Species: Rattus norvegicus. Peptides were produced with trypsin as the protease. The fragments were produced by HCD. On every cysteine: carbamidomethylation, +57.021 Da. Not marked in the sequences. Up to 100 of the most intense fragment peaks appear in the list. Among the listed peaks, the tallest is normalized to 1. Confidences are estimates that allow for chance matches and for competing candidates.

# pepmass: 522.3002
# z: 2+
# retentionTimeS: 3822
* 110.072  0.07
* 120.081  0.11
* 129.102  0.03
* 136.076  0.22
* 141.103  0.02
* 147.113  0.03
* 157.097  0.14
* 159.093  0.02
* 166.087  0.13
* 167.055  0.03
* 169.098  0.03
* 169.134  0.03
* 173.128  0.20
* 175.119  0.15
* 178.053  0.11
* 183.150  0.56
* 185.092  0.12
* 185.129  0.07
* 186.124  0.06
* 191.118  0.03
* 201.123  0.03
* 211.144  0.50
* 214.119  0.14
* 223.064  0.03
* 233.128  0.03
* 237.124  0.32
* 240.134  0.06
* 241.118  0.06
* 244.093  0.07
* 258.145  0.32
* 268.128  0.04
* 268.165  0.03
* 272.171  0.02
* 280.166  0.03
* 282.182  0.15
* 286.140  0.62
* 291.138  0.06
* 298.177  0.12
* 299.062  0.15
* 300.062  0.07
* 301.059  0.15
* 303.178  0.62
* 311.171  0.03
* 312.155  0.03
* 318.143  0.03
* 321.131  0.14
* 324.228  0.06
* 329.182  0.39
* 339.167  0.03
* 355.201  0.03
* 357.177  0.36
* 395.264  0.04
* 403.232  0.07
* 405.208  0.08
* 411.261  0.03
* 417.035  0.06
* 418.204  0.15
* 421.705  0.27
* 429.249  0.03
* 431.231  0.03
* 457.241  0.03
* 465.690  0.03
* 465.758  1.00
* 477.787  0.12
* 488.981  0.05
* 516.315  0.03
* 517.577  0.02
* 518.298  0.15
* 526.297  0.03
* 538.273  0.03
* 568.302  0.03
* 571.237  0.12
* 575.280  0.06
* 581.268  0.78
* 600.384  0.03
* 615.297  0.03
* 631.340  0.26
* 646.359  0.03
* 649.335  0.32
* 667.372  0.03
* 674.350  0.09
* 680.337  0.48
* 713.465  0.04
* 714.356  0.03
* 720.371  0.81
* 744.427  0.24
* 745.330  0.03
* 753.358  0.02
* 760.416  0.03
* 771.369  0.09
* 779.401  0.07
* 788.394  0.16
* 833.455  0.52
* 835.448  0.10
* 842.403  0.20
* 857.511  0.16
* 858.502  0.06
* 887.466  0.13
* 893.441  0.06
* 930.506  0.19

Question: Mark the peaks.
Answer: 175.119 y1 | 405.208 y3 | 518.298 y4 | 649.335 y5 | 720.371 y6 | 833.455 y7 | 930.506 y8 | 465.758 y8^2+ | 211.144 b2 | 324.228 b3 | 395.264 b4 | 457.241 y8-NH3^2+ | 183.150 a2 | 282.182 internal PLA

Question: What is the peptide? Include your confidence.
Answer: LPLAMLTER
Estimated confidence: 99%

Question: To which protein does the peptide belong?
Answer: Spectrin, beta, non-erythrocytic 4 (Sptbn4, A0A0G2K677), residues 1579 to 1587 (other genes whose proteins hold it: 1).